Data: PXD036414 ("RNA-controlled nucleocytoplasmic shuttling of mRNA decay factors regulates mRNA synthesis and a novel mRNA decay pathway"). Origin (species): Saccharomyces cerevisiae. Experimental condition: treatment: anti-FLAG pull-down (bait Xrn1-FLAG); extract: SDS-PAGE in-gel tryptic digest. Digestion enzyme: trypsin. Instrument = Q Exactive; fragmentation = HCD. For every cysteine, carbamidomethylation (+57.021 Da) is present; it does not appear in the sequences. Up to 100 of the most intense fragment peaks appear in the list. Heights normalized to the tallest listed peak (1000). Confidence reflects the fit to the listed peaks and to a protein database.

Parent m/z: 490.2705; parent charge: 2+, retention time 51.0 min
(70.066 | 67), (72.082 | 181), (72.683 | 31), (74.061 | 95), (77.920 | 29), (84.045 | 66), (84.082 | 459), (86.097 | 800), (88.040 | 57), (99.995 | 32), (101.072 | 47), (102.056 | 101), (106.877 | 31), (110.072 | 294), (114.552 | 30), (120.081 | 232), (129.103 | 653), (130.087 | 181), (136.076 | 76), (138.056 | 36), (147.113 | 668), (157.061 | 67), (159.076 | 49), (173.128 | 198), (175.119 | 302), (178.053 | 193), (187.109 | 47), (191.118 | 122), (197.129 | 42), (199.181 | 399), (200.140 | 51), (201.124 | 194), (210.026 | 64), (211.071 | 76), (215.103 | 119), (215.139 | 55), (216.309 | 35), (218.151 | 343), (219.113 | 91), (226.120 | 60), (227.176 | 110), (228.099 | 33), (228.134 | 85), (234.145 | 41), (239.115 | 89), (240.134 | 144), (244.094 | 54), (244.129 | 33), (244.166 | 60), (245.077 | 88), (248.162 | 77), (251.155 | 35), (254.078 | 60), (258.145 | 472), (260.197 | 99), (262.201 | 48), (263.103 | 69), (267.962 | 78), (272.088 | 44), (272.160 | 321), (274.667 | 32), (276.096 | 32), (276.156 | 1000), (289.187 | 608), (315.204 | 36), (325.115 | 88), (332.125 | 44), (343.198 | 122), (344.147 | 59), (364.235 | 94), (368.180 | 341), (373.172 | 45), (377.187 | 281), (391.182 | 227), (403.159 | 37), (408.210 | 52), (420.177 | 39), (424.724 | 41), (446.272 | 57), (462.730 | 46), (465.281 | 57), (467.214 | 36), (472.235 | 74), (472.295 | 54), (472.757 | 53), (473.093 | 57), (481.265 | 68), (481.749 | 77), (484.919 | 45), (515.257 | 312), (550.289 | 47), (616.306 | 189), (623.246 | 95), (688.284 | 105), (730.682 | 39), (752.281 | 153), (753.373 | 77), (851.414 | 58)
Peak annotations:
| m/z | ion |
|---|---|
| 175.119 | y1 |
| 515.257 | y4 |
| 616.306 | y5 |
| 377.187 | y6++ |
| 227.176 | b2 |
| 364.235 | b3 |
| 465.281 | b4 |
| 368.180 | y6-H2O++ |
| 424.724 | y7-H2O++ |
| 199.181 | a2 |
| 481.265 | prec-H2O++ |
| 70.066 | Imm-P |
| 74.061 | Imm-T |
| 84.045 | Imm-Q-NH3 |
| 86.097 | Imm-L/I |
| 88.040 | Imm-D |
| 101.072 | Imm-Q |
| 110.072 | Imm-H |
Sequence: LLHTPQDR
Estimated probability: 0.80
Observed mass: 978.526 Da